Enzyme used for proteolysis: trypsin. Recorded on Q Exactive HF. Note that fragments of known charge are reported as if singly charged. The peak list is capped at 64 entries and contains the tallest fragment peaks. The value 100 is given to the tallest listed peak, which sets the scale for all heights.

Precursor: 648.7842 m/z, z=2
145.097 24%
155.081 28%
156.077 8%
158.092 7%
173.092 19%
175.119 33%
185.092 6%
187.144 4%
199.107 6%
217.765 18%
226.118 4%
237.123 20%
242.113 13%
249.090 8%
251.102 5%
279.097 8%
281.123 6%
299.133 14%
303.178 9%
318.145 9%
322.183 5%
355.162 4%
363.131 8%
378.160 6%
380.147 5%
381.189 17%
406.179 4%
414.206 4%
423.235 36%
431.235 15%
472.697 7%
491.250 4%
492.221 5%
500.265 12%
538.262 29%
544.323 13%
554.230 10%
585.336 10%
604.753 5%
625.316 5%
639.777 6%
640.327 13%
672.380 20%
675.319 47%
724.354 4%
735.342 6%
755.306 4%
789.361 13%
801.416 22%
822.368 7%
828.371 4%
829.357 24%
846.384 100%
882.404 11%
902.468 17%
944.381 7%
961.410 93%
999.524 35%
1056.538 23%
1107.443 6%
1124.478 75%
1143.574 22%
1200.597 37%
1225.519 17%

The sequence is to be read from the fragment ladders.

Converting the precursor at m/z 648.7842 (2+) to neutral mass gives 1295.554 Da.

y series (read from the C-terminus; start 19.018, water plus a proton):
y1 175.119: +156.101 = R
y2 322.183: +147.064 = F
y3 423.235: +101.052 = T
y4 538.262: +115.027 = D
y5 675.319: +137.057 = H
y6 789.361: +114.042 = N
y7 846.384: +57.023 = G
y8 961.410: +115.026 = D
y9 1124.478: +163.068 = Y
y10 1225.519: +101.041 = T
Interval from the last y ion to the full peptide (MH+): 71.04 = A

Sequence matched: ATYDGNHDTFR (theoretical mass 1295.553 Da).

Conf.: 99%
Peak annotations: 175.119 -> y1, 322.183 -> y2, 423.235 -> y3, 538.262 -> y4, 675.319 -> y5, 789.361 -> y6, 846.384 -> y7, 961.410 -> y8, 1124.478 -> y9, 1225.519 -> y10, 173.092 -> b2, 158.092 -> y1-NH3, 828.371 -> y7-H2O, 829.357 -> y7-NH3, 944.381 -> y8-NH3, 472.697 -> y8-NH3^2+, 1107.443 -> y9-NH3, 554.230 -> y9-NH3^2+, 604.753 -> y10-NH3^2+, 155.081 -> b2-H2O, 318.145 -> b3-H2O, 145.097 -> a2, 639.777 -> parent-H2O^2+, 251.102 -> internal-YD-CO, 279.097 -> internal-YD, 380.147 -> internal-TYD